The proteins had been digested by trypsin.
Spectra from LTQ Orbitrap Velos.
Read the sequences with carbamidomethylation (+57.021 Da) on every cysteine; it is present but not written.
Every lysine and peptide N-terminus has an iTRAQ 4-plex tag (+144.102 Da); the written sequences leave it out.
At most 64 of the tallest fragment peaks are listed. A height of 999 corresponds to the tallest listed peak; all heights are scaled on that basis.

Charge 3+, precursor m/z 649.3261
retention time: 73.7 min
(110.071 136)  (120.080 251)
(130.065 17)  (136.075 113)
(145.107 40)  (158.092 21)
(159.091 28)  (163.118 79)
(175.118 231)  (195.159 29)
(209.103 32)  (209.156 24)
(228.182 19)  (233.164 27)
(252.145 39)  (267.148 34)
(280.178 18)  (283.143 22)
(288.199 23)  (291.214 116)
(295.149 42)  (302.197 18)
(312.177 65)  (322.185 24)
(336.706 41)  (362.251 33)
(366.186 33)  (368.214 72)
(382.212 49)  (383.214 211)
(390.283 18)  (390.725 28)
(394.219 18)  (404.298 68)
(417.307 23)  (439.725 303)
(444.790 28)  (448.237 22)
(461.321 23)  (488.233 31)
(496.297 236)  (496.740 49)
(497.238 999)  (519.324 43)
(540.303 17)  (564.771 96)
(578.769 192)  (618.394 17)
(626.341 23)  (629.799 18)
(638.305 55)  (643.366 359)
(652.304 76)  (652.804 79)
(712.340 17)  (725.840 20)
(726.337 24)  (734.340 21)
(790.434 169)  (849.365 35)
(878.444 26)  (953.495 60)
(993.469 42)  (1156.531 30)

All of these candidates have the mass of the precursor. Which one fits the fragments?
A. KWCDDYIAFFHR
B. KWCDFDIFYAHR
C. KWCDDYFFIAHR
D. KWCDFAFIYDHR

C. Compare the matched b and y ions: 14 for A, 9 for B, 20 for C and 8 for D.

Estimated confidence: 99%
Assigned peaks:
110.071: imm H
120.080: imm F
136.075: imm Y
145.107: tag ion
158.092: y1-NH3
159.091: imm W
175.118: y1
209.103: internal AH
209.156: b1²⁺
295.149: y2-NH3
302.197: b2²⁺
312.177: y2
322.185: y5²⁺
366.186: y3-NH3
382.212: b3²⁺
383.214: y3
417.307: b1
439.725: b4²⁺
488.233: b5-H2O²⁺
496.297: y4
497.238: b5²⁺
578.769: b6²⁺
626.341: y5-NH3
643.366: y5
652.304: b7²⁺
652.804: b7²⁺ iso1
725.840: b8²⁺
726.337: b8²⁺ iso1
790.434: y6
878.444: b4
953.495: y7
993.469: b5
1156.531: b6